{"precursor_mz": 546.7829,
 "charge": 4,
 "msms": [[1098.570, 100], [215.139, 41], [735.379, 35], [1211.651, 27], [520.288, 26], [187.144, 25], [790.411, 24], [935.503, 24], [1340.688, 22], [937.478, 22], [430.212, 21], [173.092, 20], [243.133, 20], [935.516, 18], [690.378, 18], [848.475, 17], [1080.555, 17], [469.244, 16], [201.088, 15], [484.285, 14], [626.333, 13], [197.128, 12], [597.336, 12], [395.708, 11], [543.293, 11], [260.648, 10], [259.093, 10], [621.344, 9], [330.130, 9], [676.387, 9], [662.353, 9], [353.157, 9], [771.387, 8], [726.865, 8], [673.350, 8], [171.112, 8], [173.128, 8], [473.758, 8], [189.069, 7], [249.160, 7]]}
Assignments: 484.29 y4 | 621.34 y5 | 735.38 y6 | 848.48 y7 | 935.50 y8 | 1098.57 y9 | 1211.65 y10 | 1340.69 y11 | 189.07 b2 | 430.21 b4 | 543.29 b5 | 1080.56 y9-H2O | 597.34 y10-H2O++ | 726.87 y12-NH3++ | 626.33 b6-H2O | 171.11 GL internal | 173.09 TA internal | 187.14 LT-CO internal | 197.13 LT-H2O internal | 201.09 AE internal | 215.14 LT internal | 243.13 EI internal | 259.09 EE internal | 330.13 AEE internal
Leading candidate: MGLQLTAEEIYSINHHSLK
ID confidence: 99%
Modified residues: none; Molecular formula: C96H154N26O30S; Error: -0.9 ppm; Explained intensity: 70%; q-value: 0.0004; Residues the ladder does not order: M1-G2, L3-Q4, T6-E8, H16-K19

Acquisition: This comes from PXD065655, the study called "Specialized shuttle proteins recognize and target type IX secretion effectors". The sample analysed here came from Flavobacterium johnsoniae. Recorded for this sample: strain: CJ1827 (streptomycin-resistant derivative of ATCC 17061); material: cell lysate; medium: Casitone Yeast Extract (CYE); extract: anti-GFP co-immunoprecipitation after DSSO cross-linking. Protease: trypsin. The experiment used Q Exactive Plus as its mass spectrometer. The software merged each recognised isotope cluster into one peak at charge 1.